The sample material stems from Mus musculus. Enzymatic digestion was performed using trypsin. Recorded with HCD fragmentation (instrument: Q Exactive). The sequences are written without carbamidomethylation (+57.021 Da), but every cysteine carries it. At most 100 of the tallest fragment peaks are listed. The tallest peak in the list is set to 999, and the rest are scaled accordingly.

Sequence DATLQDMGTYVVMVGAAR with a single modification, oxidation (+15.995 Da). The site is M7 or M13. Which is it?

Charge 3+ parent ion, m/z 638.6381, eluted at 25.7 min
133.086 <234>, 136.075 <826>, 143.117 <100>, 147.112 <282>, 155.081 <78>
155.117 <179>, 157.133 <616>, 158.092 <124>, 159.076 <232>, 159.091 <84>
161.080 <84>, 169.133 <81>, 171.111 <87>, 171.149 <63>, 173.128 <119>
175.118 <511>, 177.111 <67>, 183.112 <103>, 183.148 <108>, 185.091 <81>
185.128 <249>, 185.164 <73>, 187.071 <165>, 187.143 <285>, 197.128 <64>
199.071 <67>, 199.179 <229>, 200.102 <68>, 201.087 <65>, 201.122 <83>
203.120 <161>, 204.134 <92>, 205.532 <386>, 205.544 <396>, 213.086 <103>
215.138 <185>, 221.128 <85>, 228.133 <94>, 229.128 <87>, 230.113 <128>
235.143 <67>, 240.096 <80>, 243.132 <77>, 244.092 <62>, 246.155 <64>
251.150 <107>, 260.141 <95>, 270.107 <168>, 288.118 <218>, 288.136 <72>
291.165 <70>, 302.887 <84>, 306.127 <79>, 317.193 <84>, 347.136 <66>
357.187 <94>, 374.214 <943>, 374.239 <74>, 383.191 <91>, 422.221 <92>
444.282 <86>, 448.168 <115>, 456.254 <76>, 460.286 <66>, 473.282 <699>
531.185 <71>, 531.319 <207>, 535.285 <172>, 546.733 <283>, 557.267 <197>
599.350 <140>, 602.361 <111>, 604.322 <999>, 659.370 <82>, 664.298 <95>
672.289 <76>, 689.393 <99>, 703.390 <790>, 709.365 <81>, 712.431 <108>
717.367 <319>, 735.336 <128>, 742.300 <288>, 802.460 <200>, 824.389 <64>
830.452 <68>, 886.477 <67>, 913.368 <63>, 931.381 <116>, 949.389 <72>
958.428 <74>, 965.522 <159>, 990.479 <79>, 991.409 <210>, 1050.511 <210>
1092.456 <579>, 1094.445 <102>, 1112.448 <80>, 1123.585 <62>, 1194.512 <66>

Supporting ion data: y6 at 604.322, y7 at 703.390 and y8 at 802.460. Fit: M7, not M13. The residue carrying it is M7: DATLQDM[Oxidation]GTYVVMVGAAR.

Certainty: 99%
Peaks accounted for: immonium Y at 136.075 | y1-NH3 at 158.092 | a2 at 159.076 | y1 at 175.118 | b2 at 187.071 | internal-TL-CO at 187.143 | internal-TL-H2O at 197.128 | internal-GAA at 200.102 | internal-TL at 215.138 | internal-VGA at 228.133 | y2-NH3 at 229.128 | internal-QD at 244.092 | y2 at 246.155 | b3-H2O at 270.107 | b3 at 288.118 | internal-MVG at 288.136 | y3 at 317.193 | y4-NH3 at 357.187 | y4 at 374.214 | b4-H2O at 383.191 | y5-NH3 at 456.254 | y5 at 473.282 | y6 at 604.322 | y7 at 703.390 | y8 at 802.460 | b9-H2O at 931.381 | b9 at 949.389 | y9 at 965.522 | b10-H2O at 1094.445 | b10 at 1112.448 | y11 at 1123.585